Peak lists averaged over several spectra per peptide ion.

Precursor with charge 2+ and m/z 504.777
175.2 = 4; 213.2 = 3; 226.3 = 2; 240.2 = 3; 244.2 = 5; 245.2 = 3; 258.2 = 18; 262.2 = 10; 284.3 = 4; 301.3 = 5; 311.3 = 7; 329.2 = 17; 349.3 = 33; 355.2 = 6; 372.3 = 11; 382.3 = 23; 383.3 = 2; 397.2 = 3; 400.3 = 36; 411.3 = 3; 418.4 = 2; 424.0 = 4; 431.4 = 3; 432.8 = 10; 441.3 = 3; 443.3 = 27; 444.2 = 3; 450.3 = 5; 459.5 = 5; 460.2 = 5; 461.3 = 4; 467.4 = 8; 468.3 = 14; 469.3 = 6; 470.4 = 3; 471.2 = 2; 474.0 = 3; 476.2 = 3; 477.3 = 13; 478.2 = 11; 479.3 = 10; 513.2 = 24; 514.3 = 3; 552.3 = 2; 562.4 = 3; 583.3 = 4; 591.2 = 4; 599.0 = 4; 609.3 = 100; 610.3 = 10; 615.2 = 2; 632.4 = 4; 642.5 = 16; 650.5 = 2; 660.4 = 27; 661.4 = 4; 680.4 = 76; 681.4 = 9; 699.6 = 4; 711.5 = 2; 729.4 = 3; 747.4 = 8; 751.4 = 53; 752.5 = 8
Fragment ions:
y1 +R: 175.2
y2 +S: 262.2
y3 +S: 349.3
y5 +LF: 609.3
y6 +A: 680.4
y7 +A: 751.4
y8^2 +L: 432.8
b3 +SGL: 258.2
b4 +A: 329.2
b5 +A: 400.3
b6 +L: 513.2
b7 +F: 660.4
b8 +S: 747.4
y2-H2O: 244.2
b3-H2O: 240.2
b5-H2O: 382.3
b8-H2O: 729.4
a4: 301.3
a7: 632.4
b5-H2O+i: 383.3
b6+i: 514.3
y5+i: 610.3
b7+i: 661.4
y6+i: 681.4
y7+i: 752.5
Sequence: SGLAALFSSR [0.99]
Monoisotopic mass: 1007.5400 Da
Cleavages seen: 8 of 9
Order taken from the database: S1-G2

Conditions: The sample was prepared from Escherichia coli. The spectra were recorded with CID fragmentation. Fragment masses are of low resolution, good to about 0.5 m/z.